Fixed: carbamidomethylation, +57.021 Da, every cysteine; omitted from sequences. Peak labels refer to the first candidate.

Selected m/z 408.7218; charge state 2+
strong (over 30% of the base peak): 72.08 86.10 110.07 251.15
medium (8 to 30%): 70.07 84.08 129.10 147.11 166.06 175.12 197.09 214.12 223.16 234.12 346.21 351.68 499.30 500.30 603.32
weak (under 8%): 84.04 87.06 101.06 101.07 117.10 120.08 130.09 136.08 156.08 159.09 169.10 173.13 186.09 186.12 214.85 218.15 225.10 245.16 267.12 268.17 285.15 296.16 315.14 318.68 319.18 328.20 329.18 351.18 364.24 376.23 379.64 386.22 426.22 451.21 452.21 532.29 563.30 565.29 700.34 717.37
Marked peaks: 72.08 V immonium | 84.04 Q-NH3 immonium | 84.08 K-NH3 immonium | 87.06 N immonium | 101.07 Q immonium | 129.10 y1-H2O | 130.09 y1-NH3 | 147.11 y1 | 159.09 W immonium | 186.12 a2 | 197.09 b2-NH3 | 214.12 b2 | 218.15 y2 | 285.15 b3 | 328.20 y3-H2O | 329.18 y3-NH3 | 346.21 y3 | 532.29 y4 | 603.32 y5 | 700.34 y6-NH3 | 717.37 y6
Proposed peptides:
1) VNAWQAK [secure, 99%]
Precursor error: +0.1 ppm
Share of listed intensity explained: 40%
Bonds covered: 6 of 6
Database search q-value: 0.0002
Taxon: Homo sapiens
Residues the ladder does not order: none

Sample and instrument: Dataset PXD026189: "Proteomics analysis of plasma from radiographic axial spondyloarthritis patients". Organism(s): Homo sapiens. Recorded for this sample: material: depleted plasma; treatment: adalimumab; clinical group: axial spondyloarthritis, non-responder. Proteins were proteolysed with trypsin. The mass spectrometer was Q Exactive HF.